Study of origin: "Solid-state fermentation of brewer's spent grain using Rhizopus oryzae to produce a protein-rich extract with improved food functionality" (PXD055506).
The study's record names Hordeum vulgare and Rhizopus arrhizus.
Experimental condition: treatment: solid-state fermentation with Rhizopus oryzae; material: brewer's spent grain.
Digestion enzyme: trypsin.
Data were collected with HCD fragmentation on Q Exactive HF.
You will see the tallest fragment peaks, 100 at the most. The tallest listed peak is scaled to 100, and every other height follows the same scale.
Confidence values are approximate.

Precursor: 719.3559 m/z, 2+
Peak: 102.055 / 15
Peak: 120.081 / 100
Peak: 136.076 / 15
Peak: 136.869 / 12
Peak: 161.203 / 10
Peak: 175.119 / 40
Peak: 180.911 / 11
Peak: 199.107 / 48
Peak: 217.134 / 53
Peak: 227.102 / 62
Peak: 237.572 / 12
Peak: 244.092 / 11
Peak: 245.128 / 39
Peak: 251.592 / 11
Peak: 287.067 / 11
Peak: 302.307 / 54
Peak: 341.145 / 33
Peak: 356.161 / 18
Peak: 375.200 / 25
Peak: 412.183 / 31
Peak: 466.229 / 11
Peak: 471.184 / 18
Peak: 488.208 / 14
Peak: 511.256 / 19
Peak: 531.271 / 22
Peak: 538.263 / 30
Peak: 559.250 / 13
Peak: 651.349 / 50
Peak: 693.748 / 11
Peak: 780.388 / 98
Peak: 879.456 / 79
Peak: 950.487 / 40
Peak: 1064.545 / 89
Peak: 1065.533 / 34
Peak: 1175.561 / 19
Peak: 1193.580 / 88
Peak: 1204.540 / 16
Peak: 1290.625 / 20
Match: FPENAVELYAER
Confidence in the match: 0.99
PTMs: none; Formula: C65H96N16O21; Calculated mass: 1436.6936 Da; Error: +2.5 ppm; Share of listed intensity explained: 82%; Bonds covered: 10 of 11; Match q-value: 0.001; Precursor neutral mass: 1436.697 Da; Order not shown by the fragments: A10-E11
Marked peaks: 102.06 Imm-E, 120.08 Imm-F, 136.08 Imm-Y, 175.12 y1, 199.11 internal-PE-28, 217.13 a2, 227.10 internal-PE, 244.09 internal-EN, 245.13 b2, 341.15 internal-PEN, 356.16 b3-18, 375.20 y3, 412.18 internal-PENA, 471.18 b4-17, 488.21 b4, 538.26 y4, 559.25 b5, 651.35 y5, 780.39 y6, 879.46 y7, 950.49 y8, 1064.55 y9, 1175.56 y10-18, 1193.58 y10, 1290.63 y11